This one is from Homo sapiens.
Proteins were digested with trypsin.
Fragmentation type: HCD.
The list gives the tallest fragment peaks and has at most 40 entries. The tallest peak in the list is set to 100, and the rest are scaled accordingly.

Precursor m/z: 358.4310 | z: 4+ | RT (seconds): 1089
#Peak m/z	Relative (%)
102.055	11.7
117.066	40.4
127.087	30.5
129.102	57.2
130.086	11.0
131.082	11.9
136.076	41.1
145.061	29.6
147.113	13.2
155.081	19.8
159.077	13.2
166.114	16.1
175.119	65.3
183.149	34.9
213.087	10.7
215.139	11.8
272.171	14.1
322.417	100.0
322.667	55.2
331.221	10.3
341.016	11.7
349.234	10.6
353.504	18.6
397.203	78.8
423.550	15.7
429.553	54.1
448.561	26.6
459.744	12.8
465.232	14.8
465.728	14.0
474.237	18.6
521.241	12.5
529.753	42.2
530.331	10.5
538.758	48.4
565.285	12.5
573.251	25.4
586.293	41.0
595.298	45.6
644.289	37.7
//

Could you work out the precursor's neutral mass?
That works out to 1429.695 Da: (m/z − 1.00728) × 4.

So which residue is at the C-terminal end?
The residue is arginine (R).

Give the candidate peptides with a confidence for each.
SGPLEESERDRR - near certain

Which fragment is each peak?
102.055  imm E
117.066  a2
127.087  internal GP-CO
145.061  b2
155.081  internal GP
166.114  y2²⁺
175.119  y1
322.417  y10⁴⁺
322.667  y10⁴⁺ M+1
331.221  y2
397.203  y9³⁺
429.553  y10³⁺
448.561  y11³⁺
465.232  y7-H2O²⁺
465.728  y7-NH3²⁺
474.237  y7²⁺
529.753  y8-H2O²⁺
538.758  y8²⁺
586.293  y9-H2O²⁺
595.298  y9²⁺